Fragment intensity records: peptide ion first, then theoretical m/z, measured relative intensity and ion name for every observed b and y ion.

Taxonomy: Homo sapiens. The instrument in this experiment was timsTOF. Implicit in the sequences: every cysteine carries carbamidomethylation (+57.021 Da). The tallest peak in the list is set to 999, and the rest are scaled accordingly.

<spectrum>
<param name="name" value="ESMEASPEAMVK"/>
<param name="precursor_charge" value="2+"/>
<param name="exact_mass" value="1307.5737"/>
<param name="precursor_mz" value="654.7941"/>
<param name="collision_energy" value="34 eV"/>
<mass_to_charge>217.082 377.222 448.259 577.301 674.354 761.386 832.423 961.466 1092.506</mass_to_charge>
<h>894 675 438 228 683 902 999 648 719</h>
<assignment>"b2" "y3" "y4" "y5" "y6" "y7" "y8" "y9" "y10"</assignment>
</spectrum>

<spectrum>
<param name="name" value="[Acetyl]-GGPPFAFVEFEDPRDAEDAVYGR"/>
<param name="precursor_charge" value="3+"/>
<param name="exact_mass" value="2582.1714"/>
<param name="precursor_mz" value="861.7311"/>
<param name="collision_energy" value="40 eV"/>
<mass_to_charge>395.204 565.309 569.272 624.802 680.336 682.315 746.837 809.379 820.371 852.389 880.416 884.892 934.427 1007.961 1043.479 1117.013 1165.540 1214.066 1248.597 1335.589</mass_to_charge>
<h>37 220 110 999 129 161 179 122 184 90 108 168 175 195 152 87 108 163 41 110</h>
<assignment>"y3" "y5" "b6" "y11++" "y6" "y12++" "y13++" "y7" "y14++" "b15++" "y8" "y15++" "y16++" "y17++" "y18++" "y19++" "y20++" "y21++" "y11" "b12"</assignment>
</spectrum>

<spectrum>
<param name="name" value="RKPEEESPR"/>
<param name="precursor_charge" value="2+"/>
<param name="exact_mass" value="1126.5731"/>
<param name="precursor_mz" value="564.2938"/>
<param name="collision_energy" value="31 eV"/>
<mass_to_charge>359.204 488.246 511.299 617.289 769.384 843.384 953.469 971.479</mass_to_charge>
<h>999 252 960 233 485 659 640 437</h>
<assignment>"y3" "y4" "b4" "y5" "b6" "y7" "b8" "y8"</assignment>
</spectrum>